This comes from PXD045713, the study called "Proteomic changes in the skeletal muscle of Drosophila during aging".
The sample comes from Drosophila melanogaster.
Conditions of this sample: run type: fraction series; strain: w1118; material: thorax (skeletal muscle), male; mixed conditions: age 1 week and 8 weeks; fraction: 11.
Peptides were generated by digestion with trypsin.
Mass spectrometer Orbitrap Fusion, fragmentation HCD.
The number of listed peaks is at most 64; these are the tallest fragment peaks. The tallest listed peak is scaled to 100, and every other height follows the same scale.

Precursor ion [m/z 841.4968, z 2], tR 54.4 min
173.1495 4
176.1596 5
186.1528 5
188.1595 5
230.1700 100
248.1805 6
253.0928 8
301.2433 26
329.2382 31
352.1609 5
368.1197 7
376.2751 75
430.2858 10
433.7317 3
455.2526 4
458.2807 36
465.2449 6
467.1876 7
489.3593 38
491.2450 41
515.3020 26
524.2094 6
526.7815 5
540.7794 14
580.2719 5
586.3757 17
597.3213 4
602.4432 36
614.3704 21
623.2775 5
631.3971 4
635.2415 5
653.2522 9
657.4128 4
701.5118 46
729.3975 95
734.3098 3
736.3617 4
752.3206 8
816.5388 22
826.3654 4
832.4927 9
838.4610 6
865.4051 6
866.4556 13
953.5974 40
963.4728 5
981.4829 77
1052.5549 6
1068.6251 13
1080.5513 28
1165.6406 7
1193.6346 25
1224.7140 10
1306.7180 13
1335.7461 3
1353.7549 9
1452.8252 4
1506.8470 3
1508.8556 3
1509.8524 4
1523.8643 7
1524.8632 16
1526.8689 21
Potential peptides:
1) [TMT6plex]-VEGVDHDVLIK[TMT6plex]: 99%
PTMs: a TMT 6/10/11-plex tag on the N-terminus and a TMT 6/10/11-plex tag on K11 | Precursor mass error: -1.5 ppm | Explained intensity: 86% | Bonds covered: 10 of 10 | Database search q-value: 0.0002 | Protein match: Tyrosine 3-monooxygenase (ple, P18459) | Taxon: Drosophila melanogaster | Order not shown by the fragments: none
Fragment ions:
  230.1700 cleaved tag
  253.0928 internal DH
  301.2433 a1
  329.2382 b1
  352.1609 internal VDH
  368.1197 internal DHD
  376.2751 y1
  430.2858 a2
  433.7317 b6++
  458.2807 b2
  465.2449 internal HDVL
  467.1876 internal VDHD
  489.3593 y2
  491.2450 b7++
  515.3020 b3
  540.7794 b8++
  586.3757 a4
  597.3213 b9++
  602.4432 y3
  614.3704 b4
  701.5118 y4
  729.3975 b5
  816.5388 y5
  832.4927 parent-H2O++
  838.4610 a6
  866.4556 b6
  953.5974 y6
  963.4728 b7-H2O
  981.4829 b7
  1052.5549 a8
  1068.6251 y7
  1080.5513 b8
  1165.6406 a9
  1193.6346 b9
  1224.7140 y9
  1306.7180 b10
  1335.7461 y10-H2O
  1353.7549 y10